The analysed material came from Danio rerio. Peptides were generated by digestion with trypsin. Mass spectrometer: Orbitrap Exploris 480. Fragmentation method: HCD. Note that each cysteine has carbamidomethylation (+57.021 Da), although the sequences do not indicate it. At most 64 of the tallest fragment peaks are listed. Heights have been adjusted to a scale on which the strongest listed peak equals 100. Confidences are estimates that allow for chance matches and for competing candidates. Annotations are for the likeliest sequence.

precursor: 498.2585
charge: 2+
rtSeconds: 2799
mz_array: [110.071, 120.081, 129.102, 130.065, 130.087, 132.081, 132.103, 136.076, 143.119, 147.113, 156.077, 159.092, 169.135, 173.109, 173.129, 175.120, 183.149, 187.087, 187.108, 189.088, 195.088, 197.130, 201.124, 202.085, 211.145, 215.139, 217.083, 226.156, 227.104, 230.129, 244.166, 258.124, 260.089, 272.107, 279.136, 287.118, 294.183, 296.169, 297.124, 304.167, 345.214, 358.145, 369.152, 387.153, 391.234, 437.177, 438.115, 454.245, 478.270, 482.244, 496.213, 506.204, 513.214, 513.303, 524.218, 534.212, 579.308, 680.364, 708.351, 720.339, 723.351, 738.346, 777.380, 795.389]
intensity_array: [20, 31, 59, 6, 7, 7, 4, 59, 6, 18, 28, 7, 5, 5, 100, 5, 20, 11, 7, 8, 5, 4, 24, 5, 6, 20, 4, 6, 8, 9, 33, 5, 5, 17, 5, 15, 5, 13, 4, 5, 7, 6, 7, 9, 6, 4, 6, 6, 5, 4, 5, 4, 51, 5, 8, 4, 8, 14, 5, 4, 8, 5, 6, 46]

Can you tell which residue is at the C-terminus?
It is lysine (K).

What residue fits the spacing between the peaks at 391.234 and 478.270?
The gap equals 87.036 and corresponds to serine (S), which has a residue mass of 87.032.

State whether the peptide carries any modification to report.
No modification to report.

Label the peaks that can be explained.
mz,ion
147.11,y(1)
244.17,y(2)
391.23,y(3)
478.27,y(4)
579.31,y(5)
680.36,y(6)
795.39,y(7)
201.12,b(2)
129.10,y(1)-H2O
130.09,y(1)-NH3
226.16,y(2)-H2O
777.38,y(7)-H2O
173.13,a(2)
120.08,imm F

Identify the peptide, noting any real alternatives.
SLDTTSFPK
How sure: near certain, 99%

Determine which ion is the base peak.
What appears at m/z 173.129 is a(2), namely the first 2 residues (SL), charge 1+, minus CO.